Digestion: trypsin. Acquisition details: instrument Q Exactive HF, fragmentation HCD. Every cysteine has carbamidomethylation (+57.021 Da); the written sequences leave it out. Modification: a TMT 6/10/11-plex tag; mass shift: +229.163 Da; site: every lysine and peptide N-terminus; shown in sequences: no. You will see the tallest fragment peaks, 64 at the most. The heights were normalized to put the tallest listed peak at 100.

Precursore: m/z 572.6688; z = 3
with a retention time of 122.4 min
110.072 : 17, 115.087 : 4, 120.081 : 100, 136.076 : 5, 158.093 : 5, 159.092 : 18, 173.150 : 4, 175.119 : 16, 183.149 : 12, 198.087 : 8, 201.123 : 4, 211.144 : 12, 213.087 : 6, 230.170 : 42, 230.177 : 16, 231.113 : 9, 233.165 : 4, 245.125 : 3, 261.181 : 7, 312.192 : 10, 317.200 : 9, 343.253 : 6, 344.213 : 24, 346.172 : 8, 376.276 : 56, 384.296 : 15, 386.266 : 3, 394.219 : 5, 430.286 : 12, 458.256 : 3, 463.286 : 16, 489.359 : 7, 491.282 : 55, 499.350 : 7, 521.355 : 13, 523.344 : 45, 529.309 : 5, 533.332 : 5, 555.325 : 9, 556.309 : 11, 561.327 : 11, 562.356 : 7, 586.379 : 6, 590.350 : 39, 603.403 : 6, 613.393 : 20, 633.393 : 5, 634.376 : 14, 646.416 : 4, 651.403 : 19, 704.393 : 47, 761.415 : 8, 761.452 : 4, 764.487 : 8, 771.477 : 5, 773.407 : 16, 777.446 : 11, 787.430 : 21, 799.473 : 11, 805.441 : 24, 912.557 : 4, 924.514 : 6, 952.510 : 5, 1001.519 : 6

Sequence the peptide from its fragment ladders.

From precursor m/z 572.6688 and charge 3+, the neutral mass comes to 1714.985 Da.

y-ion ladder, read starting at the C-terminus, from H2O plus a proton (19.018):
y1 376.276: +357.258 = K(+229.16)
y2 523.344: +147.068 = F
y3 651.403: +128.059 = Q
y4 764.487: +113.084 = L/I
Step from the final y ion to the whole peptide (MH+): 951.50 = an open gap

From a start of one proton (1.007), the b ions read from the N-terminal end:
b1 344.213: +343.206 = N with the terminal +229.16
b2 491.282: +147.069 = F
b3 590.350: +99.068 = V
b4 704.393: +114.043 = N
b5 805.441: +101.048 = T
b6 952.510: +147.069 = F

Match: NFVNTFIQFK, calculated mass 1714.981 Da. Caveat: nothing in these steps tells L from I.

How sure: near certain
Peaks accounted for: y1 at 376.276, y2 at 523.344, y3 at 651.403, y4 at 764.487, b1 at 344.213, b2 at 491.282, b3 at 590.350, b4 at 704.393, b5 at 805.441, b6 at 952.510, y3-H2O at 633.393, y3-NH3 at 634.376, b5-H2O at 787.430, a2 at 463.286, a3 at 562.356, a5 at 777.446, a6 at 924.514, Imm-F at 120.081, whole tag at 230.170